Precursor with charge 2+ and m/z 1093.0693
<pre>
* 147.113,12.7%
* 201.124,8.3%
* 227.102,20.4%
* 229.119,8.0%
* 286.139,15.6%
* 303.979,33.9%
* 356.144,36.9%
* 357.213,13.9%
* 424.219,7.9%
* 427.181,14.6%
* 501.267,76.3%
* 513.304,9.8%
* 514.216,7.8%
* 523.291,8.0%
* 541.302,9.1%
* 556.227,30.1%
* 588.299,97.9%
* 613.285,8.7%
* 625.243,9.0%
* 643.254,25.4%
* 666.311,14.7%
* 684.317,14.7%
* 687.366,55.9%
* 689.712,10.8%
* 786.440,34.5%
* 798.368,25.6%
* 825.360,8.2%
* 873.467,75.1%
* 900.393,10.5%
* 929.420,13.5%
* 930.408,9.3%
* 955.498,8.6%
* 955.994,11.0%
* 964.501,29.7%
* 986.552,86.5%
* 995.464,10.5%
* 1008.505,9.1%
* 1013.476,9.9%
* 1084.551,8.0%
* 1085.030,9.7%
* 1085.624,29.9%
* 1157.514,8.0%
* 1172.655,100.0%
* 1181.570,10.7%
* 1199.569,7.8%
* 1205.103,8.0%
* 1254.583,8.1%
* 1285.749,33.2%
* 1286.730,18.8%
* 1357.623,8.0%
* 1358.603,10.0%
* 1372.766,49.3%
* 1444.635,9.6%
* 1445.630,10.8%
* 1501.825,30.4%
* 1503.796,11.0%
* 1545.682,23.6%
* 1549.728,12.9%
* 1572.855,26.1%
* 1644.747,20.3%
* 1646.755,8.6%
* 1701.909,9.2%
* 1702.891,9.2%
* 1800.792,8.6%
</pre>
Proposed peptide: GLSPEEAESLSVLSVVSPDAAK [0.99]
Modifications: none
Calculated monoisotopic mass: 2184.1162 Da
Precursor error: +3.6 ppm
Intensity explained: 72%
Cleavages seen: 15 of 21
Organism: Bos taurus
Observed mass: 2184.124 Da
Stretches of unproven order: G1-S3, P4-E5, P18-A21
Explained peaks:
<pre>
* 147.113,12.7% y1
* 201.124,8.3% y2-NH3
* 227.102,20.4% int PE
* 229.119,8.0% unassigned
* 286.139,15.6% unassigned
* 303.979,33.9% unassigned
* 356.144,36.9% int PEE
* 357.213,13.9% unassigned
* 424.219,7.9% unassigned
* 427.181,14.6% int PEEA
* 501.267,76.3% y5
* 513.304,9.8% unassigned
* 514.216,7.8% unassigned
* 523.291,8.0% unassigned
* 541.302,9.1% unassigned
* 556.227,30.1% int PEEAE
* 588.299,97.9% y6
* 613.285,8.7% b6
* 625.243,9.0% unassigned
* 643.254,25.4% int PEEAES
* 666.311,14.7% b7-H2O
* 684.317,14.7% b7
* 687.366,55.9% y7
* 689.712,10.8% unassigned
* 786.440,34.5% y8
* 798.368,25.6% unassigned
* 825.360,8.2% unassigned
* 873.467,75.1% y9
* 900.393,10.5% b9
* 929.420,13.5% unassigned
* 930.408,9.3% unassigned
* 955.498,8.6% y19-H2O++
* 955.994,11.0% y19-NH3++
* 964.501,29.7% y19++
* 986.552,86.5% y10
* 995.464,10.5% b10-H2O
* 1008.505,9.1% unassigned
* 1013.476,9.9% b10
* 1084.551,8.0% p-NH3++
* 1085.030,9.7% unassigned
* 1085.624,29.9% y11
* 1157.514,8.0% unassigned
* 1172.655,100.0% y12
* 1181.570,10.7% b12-H2O
* 1199.569,7.8% b12
* 1205.103,8.0% unassigned
* 1254.583,8.1% unassigned
* 1285.749,33.2% y13
* 1286.730,18.8% unassigned
* 1357.623,8.0% unassigned
* 1358.603,10.0% unassigned
* 1372.766,49.3% y14
* 1444.635,9.6% unassigned
* 1445.630,10.8% unassigned
* 1501.825,30.4% y15
* 1503.796,11.0% unassigned
* 1545.682,23.6% unassigned
* 1549.728,12.9% unassigned
* 1572.855,26.1% y16
* 1644.747,20.3% unassigned
* 1646.755,8.6% unassigned
* 1701.909,9.2% y17
* 1702.891,9.2% unassigned
* 1800.792,8.6% unassigned
</pre>

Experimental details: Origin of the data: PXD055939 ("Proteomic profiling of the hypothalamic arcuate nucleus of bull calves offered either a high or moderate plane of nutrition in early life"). Sample species: Bos taurus. The study asks how a high versus moderate plane of nutrition from 2 to 12 weeks of age affects the proteome of the hypothalamic arcuate nucleus in dairy bull calves, in the context of earlier reproductive development. Arcuate nucleus tissue was collected at 12 weeks of age from calves in both diet groups and analysed by label-free proteomics, alongside miRNA and mRNA sequencing. Tissue homogenised with beads, protein extracted and digested with the PreOmics iST kit; peptides in 3% acetonitrile/0.1% formic acid analysed by label-free nanoLC-MS/MS on an M-Class UPLC coupled to a Q Exactive HF-X; MaxQuant/Andromeda search. Sample details: material: hypothalamic arcuate nucleus. The proteins underwent trypsin digestion. The fragmentation method was HCD.